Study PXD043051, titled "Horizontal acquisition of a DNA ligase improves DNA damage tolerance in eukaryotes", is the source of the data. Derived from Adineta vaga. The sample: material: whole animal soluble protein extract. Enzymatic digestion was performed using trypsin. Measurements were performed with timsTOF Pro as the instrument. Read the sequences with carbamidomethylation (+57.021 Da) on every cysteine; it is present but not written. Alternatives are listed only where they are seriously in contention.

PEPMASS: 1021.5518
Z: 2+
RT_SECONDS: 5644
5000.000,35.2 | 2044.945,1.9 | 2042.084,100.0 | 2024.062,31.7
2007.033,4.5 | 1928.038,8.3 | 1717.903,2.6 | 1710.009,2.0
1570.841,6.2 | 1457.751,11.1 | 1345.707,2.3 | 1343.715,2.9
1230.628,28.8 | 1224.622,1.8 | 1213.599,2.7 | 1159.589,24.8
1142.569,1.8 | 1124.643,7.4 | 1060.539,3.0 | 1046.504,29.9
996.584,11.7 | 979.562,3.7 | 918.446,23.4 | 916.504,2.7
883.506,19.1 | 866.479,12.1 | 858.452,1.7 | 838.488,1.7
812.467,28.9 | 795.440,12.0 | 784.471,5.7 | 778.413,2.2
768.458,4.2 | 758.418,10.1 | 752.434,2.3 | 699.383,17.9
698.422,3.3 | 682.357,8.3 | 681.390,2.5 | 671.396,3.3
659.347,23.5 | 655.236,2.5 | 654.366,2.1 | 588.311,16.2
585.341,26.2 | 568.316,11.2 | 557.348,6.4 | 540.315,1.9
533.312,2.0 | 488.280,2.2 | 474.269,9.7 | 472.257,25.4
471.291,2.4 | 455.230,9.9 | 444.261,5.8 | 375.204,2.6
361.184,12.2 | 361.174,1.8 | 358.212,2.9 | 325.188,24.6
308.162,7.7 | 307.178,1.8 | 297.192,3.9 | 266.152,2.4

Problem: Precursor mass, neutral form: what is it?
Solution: Neutral mass = 2 × (m/z − 1.00728) = 2041.089 Da.

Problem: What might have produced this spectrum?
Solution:
1. NPIFINLALQCVANIGER - very strong

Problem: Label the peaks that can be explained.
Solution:
m/z 297.192: a3
m/z 307.178: b3-H2O
m/z 308.162: b3-NH3
m/z 325.188: b3
m/z 358.212: internal PIF
m/z 361.184: y3
m/z 375.204: internal FIN
m/z 444.261: a4
m/z 455.230: b4-NH3
m/z 472.257: b4
m/z 474.269: y4
m/z 557.348: a5
m/z 568.316: b5-NH3
m/z 585.341: b5
m/z 588.311: y5
m/z 659.347: y6
m/z 682.357: b6-NH3
m/z 698.422: internal PIFINL
m/z 699.383: b6
m/z 758.418: y7
m/z 784.471: a7
m/z 795.440: b7-NH3
m/z 812.467: b7
m/z 866.479: b8-NH3
m/z 883.506: b8
m/z 918.446: y8
m/z 979.562: b9-NH3
m/z 996.584: b9
m/z 1046.504: y9
m/z 1124.643: b10
m/z 1142.569: y10-NH3
m/z 1159.589: y10
m/z 1213.599: y11-NH3
m/z 1230.628: y11
m/z 1343.715: y12
m/z 1457.751: y13
m/z 1570.841: y14
m/z 1717.903: y15
m/z 1928.038: y17
m/z 2042.084: prec

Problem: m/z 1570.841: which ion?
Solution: m/z 1570.841 = y14; the last 14 residues (INLALQCVANIGER), charge 1+.

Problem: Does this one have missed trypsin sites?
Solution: None present.

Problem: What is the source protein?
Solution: AP-2 complex subunit alpha (OKA104_LOCUS22132, A0A819F6N9, Adineta steineri), residues 123 to 140; the same sequence is also encoded elsewhere (other genes: 5).